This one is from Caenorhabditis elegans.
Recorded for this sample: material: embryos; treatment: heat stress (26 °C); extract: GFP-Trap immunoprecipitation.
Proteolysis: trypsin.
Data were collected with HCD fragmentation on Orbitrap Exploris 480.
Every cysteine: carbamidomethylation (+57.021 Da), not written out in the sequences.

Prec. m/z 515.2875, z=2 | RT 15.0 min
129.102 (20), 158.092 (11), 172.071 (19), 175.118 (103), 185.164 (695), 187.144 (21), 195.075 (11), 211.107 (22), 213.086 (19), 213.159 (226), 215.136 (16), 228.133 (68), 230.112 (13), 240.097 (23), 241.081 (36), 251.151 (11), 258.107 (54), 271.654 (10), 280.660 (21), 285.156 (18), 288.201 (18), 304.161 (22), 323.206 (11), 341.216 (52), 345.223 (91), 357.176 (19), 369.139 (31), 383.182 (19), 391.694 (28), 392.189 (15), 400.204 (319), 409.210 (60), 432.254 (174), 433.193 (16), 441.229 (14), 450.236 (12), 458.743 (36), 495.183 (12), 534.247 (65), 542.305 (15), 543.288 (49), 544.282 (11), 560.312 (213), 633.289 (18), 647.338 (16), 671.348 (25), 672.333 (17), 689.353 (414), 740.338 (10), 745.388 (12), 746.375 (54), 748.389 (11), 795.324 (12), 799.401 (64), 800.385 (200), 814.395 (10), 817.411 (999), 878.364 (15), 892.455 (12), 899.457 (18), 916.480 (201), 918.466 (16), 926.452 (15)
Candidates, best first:
  IVQEQSGLR (confidence 99%)
Chemical formula: C43H76N14O15
Calculated monoisotopic mass: 1028.5615 Da
Matched intensity: 87%
Backbone bonds with an ion: 8 of 8
Protein match: K Homology domain-containing protein (fubl-2, Q23487)
Protein's organism: Caenorhabditis elegans
Fragment annotation: y1 at 175.12, y2 at 288.20, y3 at 345.22, y4 at 432.25, y5 at 560.31, y5++ at 280.66, y6 at 689.35, y7 at 817.41, y7++ at 409.21, y8 at 916.48, y8++ at 458.74, b2 at 213.16, b3 at 341.22, y1-NH3 at 158.09, y5-H2O at 542.31, y5-NH3 at 543.29, y5-H2O++ at 271.65, y6-H2O at 671.35, y6-NH3 at 672.33, y7-H2O at 799.40, y7-NH3 at 800.39, y7-H2O++ at 400.20, y8-NH3 at 899.46, b3-H2O at 323.21, a2 at 185.16, internal-VQ at 228.13, internal-QE-CO at 230.11, internal-QE-H2O at 240.10, internal-QE at 258.11, internal-VQE at 357.18